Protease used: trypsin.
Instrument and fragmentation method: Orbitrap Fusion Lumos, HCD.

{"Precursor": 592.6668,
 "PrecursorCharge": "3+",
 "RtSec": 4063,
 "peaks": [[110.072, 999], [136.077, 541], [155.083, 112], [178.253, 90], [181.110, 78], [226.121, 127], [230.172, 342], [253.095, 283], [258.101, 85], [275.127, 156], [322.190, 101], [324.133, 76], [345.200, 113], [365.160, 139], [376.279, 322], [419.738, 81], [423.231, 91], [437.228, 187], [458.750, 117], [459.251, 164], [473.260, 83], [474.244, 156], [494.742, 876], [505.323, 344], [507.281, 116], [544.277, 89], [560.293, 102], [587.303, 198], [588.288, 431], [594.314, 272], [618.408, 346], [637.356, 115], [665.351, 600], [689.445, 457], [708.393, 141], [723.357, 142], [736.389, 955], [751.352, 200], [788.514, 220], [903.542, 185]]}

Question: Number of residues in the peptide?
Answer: It contains 12 residues.

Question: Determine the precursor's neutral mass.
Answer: Subtract 1.00728 from the m/z and multiply the result by 3: 1774.979 Da.

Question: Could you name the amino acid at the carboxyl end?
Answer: K = lysine.

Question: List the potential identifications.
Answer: (tmt)-NYSAAHDVALEK(tmt)
Estimated probability: 0.99

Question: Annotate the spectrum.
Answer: 376.279 (y1), 505.323 (y2), 618.408 (y3), 689.445 (y4), 788.514 (y5), 903.542 (y6), 507.281 (b2), 594.314 (b3), 665.351 (b4), 736.389 (b5), 437.228 (b6++), 494.742 (b7++), 544.277 (b8++), 637.356 (a4), 708.393 (a5), 253.095 (internal-HD), 324.133 (internal-AHD), 110.072 (imm H), 136.077 (imm Y), 230.172 (cleaved tag)

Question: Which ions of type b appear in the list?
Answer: b2, b3, b4, b5, b6, b7 and b8.

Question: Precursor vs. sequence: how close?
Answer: m/z calculated: 592.6613. Resulting error: +9.4 ppm.